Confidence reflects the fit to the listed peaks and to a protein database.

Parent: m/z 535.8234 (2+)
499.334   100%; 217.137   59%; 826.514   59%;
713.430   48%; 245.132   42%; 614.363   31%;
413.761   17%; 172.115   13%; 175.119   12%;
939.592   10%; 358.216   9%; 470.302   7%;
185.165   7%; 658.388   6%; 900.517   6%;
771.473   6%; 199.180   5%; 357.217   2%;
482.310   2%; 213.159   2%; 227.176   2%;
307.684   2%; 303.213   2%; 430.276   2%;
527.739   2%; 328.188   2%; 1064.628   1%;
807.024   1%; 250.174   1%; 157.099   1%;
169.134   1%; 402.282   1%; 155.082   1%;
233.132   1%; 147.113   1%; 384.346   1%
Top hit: MLIVDPVKR
Assignment confidence: very strong
Other candidates: none found
Calculated monoisotopic mass: 1069.6318 Da
Intensity explained: 91%
Bonds covered: 8 of 8
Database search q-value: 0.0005
Observed mass: 1069.632 Da
Assigned peaks:
- 175.119: y1
- 185.165: internal IV-CO
- 199.180: internal LI-CO
- 213.159: internal IV
- 217.137: a2
- 227.176: internal LI
- 245.132: b2
- 250.174: y4++
- 303.213: y2
- 307.684: y5++
- 328.188: internal IVD
- 357.217: y6++
- 358.216: b3
- 402.282: y3
- 413.761: y7++
- 470.302: y8++
- 482.310: y4-NH3
- 499.334: y4
- 614.363: y5
- 713.430: y6
- 826.514: y7
- 939.592: y8

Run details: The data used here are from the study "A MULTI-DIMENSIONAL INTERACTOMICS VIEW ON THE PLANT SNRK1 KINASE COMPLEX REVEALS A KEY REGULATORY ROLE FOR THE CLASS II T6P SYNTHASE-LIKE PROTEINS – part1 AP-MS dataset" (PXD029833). The sample was prepared from Arabidopsis thaliana. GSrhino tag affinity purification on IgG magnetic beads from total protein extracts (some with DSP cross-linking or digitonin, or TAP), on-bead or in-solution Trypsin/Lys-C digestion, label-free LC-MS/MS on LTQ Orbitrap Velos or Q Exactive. enzyme=trypsin.